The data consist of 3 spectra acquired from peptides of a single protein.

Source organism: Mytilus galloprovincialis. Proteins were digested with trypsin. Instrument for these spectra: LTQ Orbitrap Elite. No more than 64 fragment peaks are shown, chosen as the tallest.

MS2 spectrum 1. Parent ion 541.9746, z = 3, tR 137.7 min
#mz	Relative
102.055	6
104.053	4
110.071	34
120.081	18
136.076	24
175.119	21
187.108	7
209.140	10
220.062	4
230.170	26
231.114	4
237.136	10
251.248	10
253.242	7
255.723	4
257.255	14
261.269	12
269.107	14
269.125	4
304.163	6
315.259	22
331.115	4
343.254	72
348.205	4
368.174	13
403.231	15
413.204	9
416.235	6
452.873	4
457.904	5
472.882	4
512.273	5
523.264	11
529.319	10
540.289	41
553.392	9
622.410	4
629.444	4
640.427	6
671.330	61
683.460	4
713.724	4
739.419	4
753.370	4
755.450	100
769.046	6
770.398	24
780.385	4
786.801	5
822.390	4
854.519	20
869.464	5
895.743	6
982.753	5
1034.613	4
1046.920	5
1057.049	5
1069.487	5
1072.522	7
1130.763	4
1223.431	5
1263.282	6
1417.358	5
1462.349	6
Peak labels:
- 175.119: y1 +R
- 304.163: y2 +E
- 403.231: y3 +V
- 540.289: y4 +H
- 671.330: y5 +M
- 770.398: y6 +V
- 869.464: y7 +V
- 343.254: b1 +[TMT6plex]-I
- 553.392: b3 +PL
- 640.427: b4 +S
- 755.450: b5 +D
- 854.519: b6 +V
- 523.264: y4-17
- 753.370: y6-17
- 622.410: b4-18
- 315.259: a1
- 209.140: internal-HV-28
- 237.136: internal-HV
- 269.107: internal-MH
- 368.174: internal-VMH
- 413.204: internal-PLSD
- 512.273: internal-PLSDV
- 102.055: imm E
- 104.053: imm M
- 110.071: imm H
- 230.170: whole tag
Peptide candidates:
1. [TMT6plex]-IPLSDVVMHVER (99%)

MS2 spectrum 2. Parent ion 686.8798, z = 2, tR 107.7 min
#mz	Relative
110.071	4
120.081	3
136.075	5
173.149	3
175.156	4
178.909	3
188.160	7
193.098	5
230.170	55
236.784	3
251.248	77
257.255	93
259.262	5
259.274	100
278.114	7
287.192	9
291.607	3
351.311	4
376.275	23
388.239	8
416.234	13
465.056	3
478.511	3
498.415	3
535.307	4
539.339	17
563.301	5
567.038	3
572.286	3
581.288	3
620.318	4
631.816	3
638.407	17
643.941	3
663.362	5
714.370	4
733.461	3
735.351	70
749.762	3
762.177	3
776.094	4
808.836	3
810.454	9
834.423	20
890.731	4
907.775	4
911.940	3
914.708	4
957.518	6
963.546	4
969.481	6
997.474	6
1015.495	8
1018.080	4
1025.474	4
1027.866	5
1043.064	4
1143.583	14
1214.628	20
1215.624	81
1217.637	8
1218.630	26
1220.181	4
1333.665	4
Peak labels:
- 376.275: y1 +K[TMT6plex]
- 539.339: y2 +Y
- 638.407: y3 +V
- 810.454: y5 +GD
- 957.518: y6 +F
- 287.192: b1 +[TMT6plex]-G
- 416.234: b2 +E
- 563.301: b3 +F
- 620.318: b4 +G
- 735.351: b5 +D
- 834.423: b6 +V
- 997.474: b7 +Y
- 388.239: a2
- 535.307: a3
- 969.481: a7
- 120.081: imm F
- 136.075: imm Y
- 230.170: whole tag
Peptide candidates:
1. [TMT6plex]-GEFGDVYK[TMT6plex] (99%)

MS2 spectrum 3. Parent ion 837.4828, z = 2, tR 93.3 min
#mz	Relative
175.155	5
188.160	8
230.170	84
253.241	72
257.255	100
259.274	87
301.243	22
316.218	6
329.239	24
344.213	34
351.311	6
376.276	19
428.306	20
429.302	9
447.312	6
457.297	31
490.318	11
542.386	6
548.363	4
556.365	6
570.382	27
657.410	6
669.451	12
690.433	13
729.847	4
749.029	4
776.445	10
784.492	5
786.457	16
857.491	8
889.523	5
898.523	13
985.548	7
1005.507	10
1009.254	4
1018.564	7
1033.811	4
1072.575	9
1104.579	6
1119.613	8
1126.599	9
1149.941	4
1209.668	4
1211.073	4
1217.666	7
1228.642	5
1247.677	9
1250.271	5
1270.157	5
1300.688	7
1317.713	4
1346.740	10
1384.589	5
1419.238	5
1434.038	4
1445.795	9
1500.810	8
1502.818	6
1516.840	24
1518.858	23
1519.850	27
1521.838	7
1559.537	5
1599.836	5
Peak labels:
- 376.276: y1 +K[TMT6plex]
- 447.312: y2 +A
- 548.363: y3 +T
- 776.445: y5 +NN
- 1005.507: y7 +ND
- 1104.579: y8 +V
- 1217.666: y9 +L
- 344.213: b1 +[TMT6plex]-N
- 457.297: b2 +I
- 570.382: b3 +L
- 669.451: b4 +V
- 898.523: b6 +ND
- 1126.599: b8 +NN
- 316.218: a1
- 429.302: a2
- 542.386: a3
- 230.170: whole tag
Peptide candidates:
1. [TMT6plex]-NILVNDNNTAK[TMT6plex] (99%)

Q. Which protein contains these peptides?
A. Tyrosine-protein kinase (MGAL_10B051733, A0A8B6C3T8).

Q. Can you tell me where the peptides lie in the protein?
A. GEFGDVYK (208-215), NILVNDNNTAK (322-332), IPLSDVVMHVER (393-404).

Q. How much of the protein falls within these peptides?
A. The covered part amounts to 31 of 451 residues (7%).